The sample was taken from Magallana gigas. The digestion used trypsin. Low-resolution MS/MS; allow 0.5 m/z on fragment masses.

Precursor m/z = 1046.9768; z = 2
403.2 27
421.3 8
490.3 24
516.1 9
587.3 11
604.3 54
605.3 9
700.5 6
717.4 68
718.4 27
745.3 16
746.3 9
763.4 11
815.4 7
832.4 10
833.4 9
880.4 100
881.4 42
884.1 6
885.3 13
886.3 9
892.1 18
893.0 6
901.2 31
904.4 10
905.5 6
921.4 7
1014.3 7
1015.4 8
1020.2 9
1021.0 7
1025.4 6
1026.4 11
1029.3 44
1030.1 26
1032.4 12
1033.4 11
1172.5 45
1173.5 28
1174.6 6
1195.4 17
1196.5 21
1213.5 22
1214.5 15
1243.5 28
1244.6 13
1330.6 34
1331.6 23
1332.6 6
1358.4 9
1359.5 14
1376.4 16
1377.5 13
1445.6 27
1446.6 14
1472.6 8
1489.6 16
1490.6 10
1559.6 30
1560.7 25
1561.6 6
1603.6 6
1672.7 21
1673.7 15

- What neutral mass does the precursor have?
  Subtract 1.00728 from the m/z and multiply the result by 2: 2091.939 Da.

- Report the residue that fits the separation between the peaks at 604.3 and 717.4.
  The gap comes to 113.1. The residue that fits is leucine or isoleucine (L/I), residue mass 113.1.

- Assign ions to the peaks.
  403.2  y(3) +LDR
490.3  y(4) +S
604.3  y(5) +N
717.4  y(6) +L
880.4  y(7) +Y
1172.5  y(9) +EY
1243.5  y(10) +A
1330.6  y(11) +S
1445.6  y(12) +D
1559.6  y(13) +N
901.2  y(15)^2 +QL
421.3  b(3) +EYQ
763.4  b(6) +LND
921.4  b(8) +SA
1213.5  b(10) +EY
1376.4  b(11) +Y
1489.6  b(12) +L
1603.6  b(13) +N
700.5  y(6)-NH3
1025.4  y(8)-H2O
1026.4  y(8)-NH3
516.1  b(4)-H2O
745.3  b(6)-H2O
832.4  b(7)-H2O
904.4  b(8)-NH3
1032.4  b(9)-H2O
1195.4  b(10)-H2O
1196.5  b(10)-NH3
1358.4  b(11)-H2O
1359.5  b(11)-NH3
1472.6  b(12)-NH3
1672.7  y(14) or b(14)-H2O
605.3  y(5)+i
718.4  y(6)+i
881.4  y(7)+i
905.5  b(8)-NH3+i
1173.5  y(9)+i
1214.5  b(10)+i
1244.6  y(10)+i
1331.6  y(11)+i
1377.5  b(11)+i
1446.6  y(12)+i
1490.6  b(12)+i
1560.7  y(13)+i

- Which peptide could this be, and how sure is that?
  EYQLNDSAEYYLNSLDR [high, 99%]